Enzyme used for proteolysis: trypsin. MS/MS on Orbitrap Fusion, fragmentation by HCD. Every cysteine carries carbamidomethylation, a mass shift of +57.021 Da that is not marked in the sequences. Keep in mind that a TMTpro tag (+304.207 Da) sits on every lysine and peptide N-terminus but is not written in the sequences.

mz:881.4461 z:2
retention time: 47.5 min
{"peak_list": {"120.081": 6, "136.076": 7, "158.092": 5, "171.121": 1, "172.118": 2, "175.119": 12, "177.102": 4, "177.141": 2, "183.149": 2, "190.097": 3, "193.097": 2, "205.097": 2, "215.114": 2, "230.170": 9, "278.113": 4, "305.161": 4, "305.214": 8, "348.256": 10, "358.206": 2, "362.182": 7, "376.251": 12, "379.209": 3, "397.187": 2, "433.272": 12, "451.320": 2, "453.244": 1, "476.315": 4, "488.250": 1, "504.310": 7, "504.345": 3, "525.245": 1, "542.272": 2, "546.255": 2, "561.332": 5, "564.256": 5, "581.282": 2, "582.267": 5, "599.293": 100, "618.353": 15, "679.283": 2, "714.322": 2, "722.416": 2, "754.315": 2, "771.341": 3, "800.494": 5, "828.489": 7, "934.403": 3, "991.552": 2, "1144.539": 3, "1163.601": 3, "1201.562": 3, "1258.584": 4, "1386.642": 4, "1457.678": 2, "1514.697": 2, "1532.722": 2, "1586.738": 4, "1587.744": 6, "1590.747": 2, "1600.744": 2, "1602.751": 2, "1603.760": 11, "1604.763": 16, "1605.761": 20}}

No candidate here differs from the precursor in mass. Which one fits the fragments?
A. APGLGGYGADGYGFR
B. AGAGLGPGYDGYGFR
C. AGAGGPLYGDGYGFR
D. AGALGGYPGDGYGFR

The answer is C.

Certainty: very strong, 99%
Annotated peaks: 175.119 y1, 379.209 y3, 542.272 y4, 599.293 y5, 714.322 y6, 771.341 y7, 934.403 y8, 1144.539 y10, 1201.562 y11, 1258.584 y12, 1386.642 y14, 376.251 b1, 433.272 b2, 504.310 b3, 561.332 b4, 618.353 b5, 828.489 b7, 991.552 b8, 1163.601 b10, 158.092 y1-NH3, 305.161 y2-NH3, 362.182 y3-NH3, 525.245 y4-NH3, 582.267 y5-NH3, 754.315 y7-NH3, 564.256 y10-NH3++, 348.256 a1, 476.315 a3, 800.494 a7, 177.102 GF-CO internal, 205.097 GF internal, 278.113 GYG internal, 546.255 PLYGD internal, 120.081 immonium F, 136.076 immonium Y, 305.214 whole tag